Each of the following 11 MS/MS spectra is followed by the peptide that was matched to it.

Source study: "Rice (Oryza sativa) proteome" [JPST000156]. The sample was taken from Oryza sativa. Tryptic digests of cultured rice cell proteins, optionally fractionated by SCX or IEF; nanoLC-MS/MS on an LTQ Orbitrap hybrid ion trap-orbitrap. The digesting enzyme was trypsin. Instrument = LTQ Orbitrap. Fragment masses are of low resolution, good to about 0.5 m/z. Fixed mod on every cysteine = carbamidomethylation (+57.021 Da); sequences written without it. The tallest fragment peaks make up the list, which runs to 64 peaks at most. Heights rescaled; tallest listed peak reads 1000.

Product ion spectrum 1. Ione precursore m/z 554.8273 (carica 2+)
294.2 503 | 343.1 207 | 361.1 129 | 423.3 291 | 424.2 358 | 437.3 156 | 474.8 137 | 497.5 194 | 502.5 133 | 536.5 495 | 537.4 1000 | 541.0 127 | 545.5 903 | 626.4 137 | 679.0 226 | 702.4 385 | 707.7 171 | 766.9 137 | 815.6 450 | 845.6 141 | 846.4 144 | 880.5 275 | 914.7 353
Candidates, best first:
1. GHVLEVIVSR | 0.99
Chemical formula: C49H85N15O14; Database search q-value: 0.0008; Neutral mass: 1107.640 Da; Order not fixed by the main ion series: G1-H2, V6-I7, V8-R10
Assignments: b3 294.2; y3 361.1; b5 536.5; precursor-H2O^2 545.5; y6 702.4; y7 815.6; y8 914.7

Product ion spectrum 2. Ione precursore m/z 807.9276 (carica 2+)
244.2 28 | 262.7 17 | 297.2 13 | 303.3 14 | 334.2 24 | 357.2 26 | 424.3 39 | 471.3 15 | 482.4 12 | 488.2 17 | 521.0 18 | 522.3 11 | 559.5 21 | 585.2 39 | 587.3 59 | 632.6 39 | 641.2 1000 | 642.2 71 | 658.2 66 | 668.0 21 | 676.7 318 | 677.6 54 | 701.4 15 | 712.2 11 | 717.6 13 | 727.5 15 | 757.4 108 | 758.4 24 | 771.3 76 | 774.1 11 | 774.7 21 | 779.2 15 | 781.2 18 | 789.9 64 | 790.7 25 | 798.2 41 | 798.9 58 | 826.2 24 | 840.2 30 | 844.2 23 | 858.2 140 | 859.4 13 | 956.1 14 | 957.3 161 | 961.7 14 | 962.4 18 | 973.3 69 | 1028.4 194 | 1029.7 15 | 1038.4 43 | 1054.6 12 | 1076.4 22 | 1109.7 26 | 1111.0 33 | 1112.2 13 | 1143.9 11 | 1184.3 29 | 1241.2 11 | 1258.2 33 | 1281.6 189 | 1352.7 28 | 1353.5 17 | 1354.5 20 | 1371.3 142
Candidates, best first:
1. VYAPGVAVSEGNGGLPK | 0.99
Chemical formula: C72H115N19O23; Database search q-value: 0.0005; Neutral mass: 1613.841 Da; Order not fixed by the main ion series: V1-Y2, P4-V6, N12-G14, P16-K17
Assignments: y2 244.2; b3 334.2; y3 357.2; y6 585.2; b6 587.3; y14^2 641.2; b7 658.2; y15^2 676.7; b8 757.4; y8 771.3; precursor-H2O^2 798.9; b9-H2O 826.2; y9-H2O 840.2; b9 844.2; y9 858.2; y10 957.3; b10 973.3; y11 1028.4; y14 1281.6; y15 1352.7; b15 1371.3

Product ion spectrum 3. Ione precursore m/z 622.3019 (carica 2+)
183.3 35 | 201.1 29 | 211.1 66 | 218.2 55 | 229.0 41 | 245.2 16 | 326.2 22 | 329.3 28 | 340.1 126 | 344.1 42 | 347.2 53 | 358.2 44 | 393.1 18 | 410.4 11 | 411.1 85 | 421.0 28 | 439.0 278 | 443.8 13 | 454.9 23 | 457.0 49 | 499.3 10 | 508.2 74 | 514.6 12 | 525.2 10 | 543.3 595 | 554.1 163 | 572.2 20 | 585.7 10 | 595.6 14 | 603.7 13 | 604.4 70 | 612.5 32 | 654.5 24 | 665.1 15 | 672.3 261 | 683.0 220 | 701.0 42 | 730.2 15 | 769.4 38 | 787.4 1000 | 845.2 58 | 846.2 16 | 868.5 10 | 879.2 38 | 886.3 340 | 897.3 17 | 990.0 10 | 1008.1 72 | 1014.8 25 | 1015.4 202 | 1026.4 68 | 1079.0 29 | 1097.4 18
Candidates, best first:
1. EVEVDEPVEAK | 0.99
Chemical formula: C53H86N12O22; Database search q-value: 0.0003; Neutral mass: 1242.589 Da; Order not fixed by the main ion series: E1-V2, P7-V8, A10-K11
Assignments: b2-H2O 211.1; y2 218.2; b2 229.0; b3-H2O 340.1; y3 347.2; b3 358.2; b4-H2O 439.0; b4 457.0; y9^2 508.2; y5 543.3; b5-H2O 554.1; b5 572.2; y6-H2O 654.5; y6 672.3; b6-H2O 683.0; y7-H2O 769.4; y7 787.4; y8 886.3; y9 1015.4; b9 1026.4

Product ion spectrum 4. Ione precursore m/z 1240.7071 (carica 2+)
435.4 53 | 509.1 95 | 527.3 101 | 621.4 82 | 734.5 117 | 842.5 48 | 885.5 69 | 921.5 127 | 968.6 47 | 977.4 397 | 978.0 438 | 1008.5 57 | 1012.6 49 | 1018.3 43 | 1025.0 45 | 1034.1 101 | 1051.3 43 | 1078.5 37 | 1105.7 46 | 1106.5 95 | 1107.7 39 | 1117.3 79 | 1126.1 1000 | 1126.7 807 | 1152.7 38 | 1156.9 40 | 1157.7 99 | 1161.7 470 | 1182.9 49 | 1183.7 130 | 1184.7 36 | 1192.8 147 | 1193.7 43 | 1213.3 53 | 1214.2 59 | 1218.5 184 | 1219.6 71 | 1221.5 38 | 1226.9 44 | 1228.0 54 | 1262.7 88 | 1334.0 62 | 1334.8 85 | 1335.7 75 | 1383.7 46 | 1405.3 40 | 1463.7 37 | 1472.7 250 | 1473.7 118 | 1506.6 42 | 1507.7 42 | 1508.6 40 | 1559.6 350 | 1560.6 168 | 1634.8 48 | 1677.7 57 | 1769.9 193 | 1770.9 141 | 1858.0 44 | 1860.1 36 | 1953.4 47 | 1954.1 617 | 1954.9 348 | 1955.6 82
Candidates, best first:
1. SAAPSLPSPISPLPFNAVLSVFLR | 0.99
Chemical formula: C117H186N28O31; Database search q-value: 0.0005; Neutral mass: 2479.400 Da; Order not fixed by the main ion series: S1-A2, P4-S5, P7-S8, P9-I10, P14-V18, S20-V21, F22-R24
Assignments: y3 435.4; b6-H2O 509.1; b6 527.3; y5 621.4; y6 734.5; y16^2 885.5; b10 921.5; y18-H2O^2 968.6; y18^2 978.0; b11 1008.5; y19^2 1034.1; b12 1105.7; y21^2 1126.1; y22-H2O^2 1152.7; y22^2 1161.7; b13 1218.5; b13 M+1 1219.6; y11 1262.7; y13 1472.7; y13 M+1 1473.7; y14 1559.6; y14 M+1 1560.6; y16 1769.9; y16 M+1 1770.9; b19 1860.1; y18 1954.1; y18 M+1 1954.9

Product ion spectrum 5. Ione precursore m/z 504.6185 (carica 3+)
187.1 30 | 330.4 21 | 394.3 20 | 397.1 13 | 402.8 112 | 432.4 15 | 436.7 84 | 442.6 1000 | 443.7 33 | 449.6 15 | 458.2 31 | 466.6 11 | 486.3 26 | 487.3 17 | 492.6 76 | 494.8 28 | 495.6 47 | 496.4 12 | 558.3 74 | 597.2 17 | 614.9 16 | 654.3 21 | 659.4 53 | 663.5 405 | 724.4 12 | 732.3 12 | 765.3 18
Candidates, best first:
1. GEPLTVQKPGTQTR | 0.90
Chemical formula: C64H110N20O22; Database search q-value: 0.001; Neutral mass: 1510.834 Da; Order not fixed by the main ion series: G1-E2, P3-L4, T5-V6, P9-R14
Assignments: b2 187.1; y6^2 330.4; y7^2 394.3; y12-H2O^3 436.7; y12^3 442.6; y8^2 458.2; y10^2 558.3; y12-H2O^2 654.3; y6 659.4; y12^2 663.5

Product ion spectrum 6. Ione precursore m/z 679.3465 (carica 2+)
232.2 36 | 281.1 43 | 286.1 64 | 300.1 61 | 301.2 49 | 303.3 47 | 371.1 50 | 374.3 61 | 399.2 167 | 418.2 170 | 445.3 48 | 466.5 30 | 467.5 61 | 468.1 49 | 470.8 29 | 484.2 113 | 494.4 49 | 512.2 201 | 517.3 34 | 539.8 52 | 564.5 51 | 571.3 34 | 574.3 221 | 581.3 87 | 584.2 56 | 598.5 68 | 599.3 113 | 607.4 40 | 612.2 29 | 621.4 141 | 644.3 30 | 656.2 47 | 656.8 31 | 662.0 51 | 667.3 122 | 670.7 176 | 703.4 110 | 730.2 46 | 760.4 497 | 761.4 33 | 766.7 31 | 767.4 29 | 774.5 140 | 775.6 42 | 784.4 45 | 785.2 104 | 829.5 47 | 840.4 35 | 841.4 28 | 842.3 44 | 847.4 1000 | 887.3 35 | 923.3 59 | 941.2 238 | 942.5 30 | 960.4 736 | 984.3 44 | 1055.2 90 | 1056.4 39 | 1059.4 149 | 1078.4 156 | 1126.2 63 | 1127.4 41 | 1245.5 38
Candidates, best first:
1. LDELLAEEAAAGR | 0.90
Chemical formula: C57H96N16O22; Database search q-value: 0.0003; Neutral mass: 1356.678 Da; Order not fixed by the main ion series: L1-L4, G12-R13
Assignments: y2 232.2; y3-NH3 286.1; y3 303.3; y4 374.3; y5 445.3; y6 574.3; b5 584.2; precursor-H2O^2 670.7; y7 703.4; y8 774.5; y8 M+1 775.6; b7 784.4; y9 887.3

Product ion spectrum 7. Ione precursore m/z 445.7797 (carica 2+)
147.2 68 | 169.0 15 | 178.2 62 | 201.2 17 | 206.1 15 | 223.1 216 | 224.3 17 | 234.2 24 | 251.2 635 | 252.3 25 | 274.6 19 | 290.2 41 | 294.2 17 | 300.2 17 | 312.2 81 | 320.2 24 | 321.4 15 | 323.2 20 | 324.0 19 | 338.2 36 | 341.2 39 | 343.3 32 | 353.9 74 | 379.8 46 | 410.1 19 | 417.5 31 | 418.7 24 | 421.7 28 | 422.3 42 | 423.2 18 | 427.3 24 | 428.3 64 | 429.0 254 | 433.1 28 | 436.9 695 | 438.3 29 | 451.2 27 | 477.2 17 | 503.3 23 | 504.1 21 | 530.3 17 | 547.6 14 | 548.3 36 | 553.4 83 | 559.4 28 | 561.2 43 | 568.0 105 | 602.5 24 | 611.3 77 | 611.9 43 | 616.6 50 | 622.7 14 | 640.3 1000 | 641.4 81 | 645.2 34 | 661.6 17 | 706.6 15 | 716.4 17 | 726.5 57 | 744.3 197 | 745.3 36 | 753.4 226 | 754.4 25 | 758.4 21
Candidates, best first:
1. HLSLPPVK | 0.99
Chemical formula: C42H71N11O10; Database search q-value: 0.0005; Neutral mass: 889.545 Da; Order not fixed by the main ion series: none
Assignments: y1 147.2; a2 223.1; b2 251.2; b3-H2O 320.2; b3 338.2; y3 343.3; precursor-H2O^2 436.9; b4 451.2; b5 548.3; y5 553.4; y6 640.3; y6 M+1 641.4; b6 645.2; b7-H2O 726.5; b7 744.3; b7 M+1 745.3; y7 753.4; y7 M+1 754.4

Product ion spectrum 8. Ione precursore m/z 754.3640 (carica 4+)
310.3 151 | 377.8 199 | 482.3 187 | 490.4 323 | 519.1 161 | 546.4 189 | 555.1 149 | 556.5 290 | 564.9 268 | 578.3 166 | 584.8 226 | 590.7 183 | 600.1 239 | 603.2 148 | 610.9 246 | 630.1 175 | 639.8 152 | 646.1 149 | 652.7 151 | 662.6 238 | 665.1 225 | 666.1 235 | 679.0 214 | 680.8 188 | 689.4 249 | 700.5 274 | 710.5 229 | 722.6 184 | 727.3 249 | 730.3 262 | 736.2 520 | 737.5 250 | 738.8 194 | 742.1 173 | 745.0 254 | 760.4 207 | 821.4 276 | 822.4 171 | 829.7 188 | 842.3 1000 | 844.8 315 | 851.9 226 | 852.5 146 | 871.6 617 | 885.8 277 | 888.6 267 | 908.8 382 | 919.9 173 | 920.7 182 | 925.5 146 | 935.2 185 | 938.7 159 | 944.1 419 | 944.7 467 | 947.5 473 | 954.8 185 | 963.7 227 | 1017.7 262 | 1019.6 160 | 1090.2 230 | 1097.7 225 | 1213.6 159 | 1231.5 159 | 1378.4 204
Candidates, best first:
1. TDHQPIKESALGNIPTIAFCDTDSPMR | 0.90
Chemical formula: C128H204N36O44S2; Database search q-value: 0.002; Neutral mass: 3013.427 Da; Order not fixed by the main ion series: T1-Q4, P5-A10, G12-T16, D21-D23, P25-M26
Assignments: b4 482.3; y4 490.4; y9^2 564.9; b11^2 610.9; b19^3 679.0; y7 821.4; y7 M+1 822.4; b16^2 851.9; b24^3 871.6; b17^2 908.8; b18-H2O^2 935.2; b18^2 944.1; b26^3 947.5; y17^2 954.8; b19^2 1017.7; b20^2 1097.7

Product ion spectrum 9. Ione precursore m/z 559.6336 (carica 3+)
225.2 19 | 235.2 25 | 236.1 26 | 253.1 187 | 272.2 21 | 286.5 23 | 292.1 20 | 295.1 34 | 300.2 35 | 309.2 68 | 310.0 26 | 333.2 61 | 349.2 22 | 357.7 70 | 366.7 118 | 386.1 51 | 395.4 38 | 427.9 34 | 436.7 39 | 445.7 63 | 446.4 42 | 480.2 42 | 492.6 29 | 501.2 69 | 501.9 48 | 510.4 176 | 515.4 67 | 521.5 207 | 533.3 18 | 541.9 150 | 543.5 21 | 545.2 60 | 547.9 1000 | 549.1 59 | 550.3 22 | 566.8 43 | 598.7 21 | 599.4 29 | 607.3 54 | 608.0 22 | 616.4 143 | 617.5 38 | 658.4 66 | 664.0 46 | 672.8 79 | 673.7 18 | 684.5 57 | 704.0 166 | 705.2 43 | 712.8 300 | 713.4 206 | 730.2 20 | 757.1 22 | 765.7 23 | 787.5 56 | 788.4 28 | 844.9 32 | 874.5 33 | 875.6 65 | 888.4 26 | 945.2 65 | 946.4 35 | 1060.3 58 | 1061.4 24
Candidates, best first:
1. DHGGIHDGTEIVLWK | 0.99
Chemical formula: C75H113N21O23; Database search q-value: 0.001; Neutral mass: 1675.879 Da; Order not fixed by the main ion series: G4-I5, H6-D7, W14-K15
Assignments: b2 253.1; y2 333.2; b7^2 366.7; b9^2 445.7; b5 480.2; b10^2 510.4; y14^3 521.5; y4 545.2; b11^2 566.8; b12^2 616.4; y5 658.4; b13^2 672.8; y12^2 684.5; y13-H2O^2 704.0; y13^2 712.8; y6 787.5; y6 M+1 788.4; y7 888.4

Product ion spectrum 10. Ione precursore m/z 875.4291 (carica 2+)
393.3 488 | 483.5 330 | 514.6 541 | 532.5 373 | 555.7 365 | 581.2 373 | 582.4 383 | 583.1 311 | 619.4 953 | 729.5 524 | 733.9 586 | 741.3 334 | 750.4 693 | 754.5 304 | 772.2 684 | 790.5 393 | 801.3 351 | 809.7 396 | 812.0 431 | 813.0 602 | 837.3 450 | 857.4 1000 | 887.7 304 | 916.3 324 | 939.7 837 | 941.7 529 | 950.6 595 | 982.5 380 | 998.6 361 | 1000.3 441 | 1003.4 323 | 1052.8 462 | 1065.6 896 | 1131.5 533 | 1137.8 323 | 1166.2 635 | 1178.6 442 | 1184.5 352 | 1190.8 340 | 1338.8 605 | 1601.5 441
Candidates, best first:
1. GLLQCIDTVMSEVER | 0.99
Chemical formula: C72H124N20O26S2; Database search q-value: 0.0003; Neutral mass: 1748.844 Da; Order not fixed by the main ion series: G1-L2, T8-V9, E12-R15
Assignments: y4 532.5; y5 619.4; y12^2 733.9; y6 750.4; y13^2 790.5; y8 950.6; y9 1065.6; b10 1131.5; y10 1178.6; y11 1338.8

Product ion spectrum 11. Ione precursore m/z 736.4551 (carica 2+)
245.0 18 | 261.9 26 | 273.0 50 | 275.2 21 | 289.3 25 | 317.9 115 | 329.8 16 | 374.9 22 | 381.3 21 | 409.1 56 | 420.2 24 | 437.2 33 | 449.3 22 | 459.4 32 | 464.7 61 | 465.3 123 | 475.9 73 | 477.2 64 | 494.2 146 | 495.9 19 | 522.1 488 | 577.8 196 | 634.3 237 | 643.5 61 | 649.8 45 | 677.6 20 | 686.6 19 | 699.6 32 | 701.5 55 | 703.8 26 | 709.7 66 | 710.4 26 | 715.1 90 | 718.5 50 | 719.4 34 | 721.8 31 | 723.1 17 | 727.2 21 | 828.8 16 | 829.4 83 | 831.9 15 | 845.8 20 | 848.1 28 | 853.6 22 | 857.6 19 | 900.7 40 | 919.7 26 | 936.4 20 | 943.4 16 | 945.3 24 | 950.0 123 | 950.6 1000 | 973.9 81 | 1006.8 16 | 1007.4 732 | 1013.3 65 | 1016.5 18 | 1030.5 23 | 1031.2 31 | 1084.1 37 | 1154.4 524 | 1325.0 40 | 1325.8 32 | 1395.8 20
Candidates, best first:
1. GFIFGPPIALALGAK | 0.85
2. GFIFGPPIALAIGAK | 0.15
These differ only by I and L, which have the same mass.
Chemical formula: C73H114N16O16; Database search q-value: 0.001; Neutral mass: 1470.896 Da; Order not fixed by the main ion series: G1-F2, P7-I8, A9-L10, A11-L12, G13-K15
Assignments, taking the likeliest candidate: y3 275.2; b3 317.9; a4 437.2; y5 459.4; b4 465.3; y10^2 475.9; a5 494.2; b5 522.1; y12^2 577.8; y13^2 634.3; y7 643.5; b8 829.4; y9 853.6; y10 950.6; y11 1007.4; b10 1013.3; y12 1154.4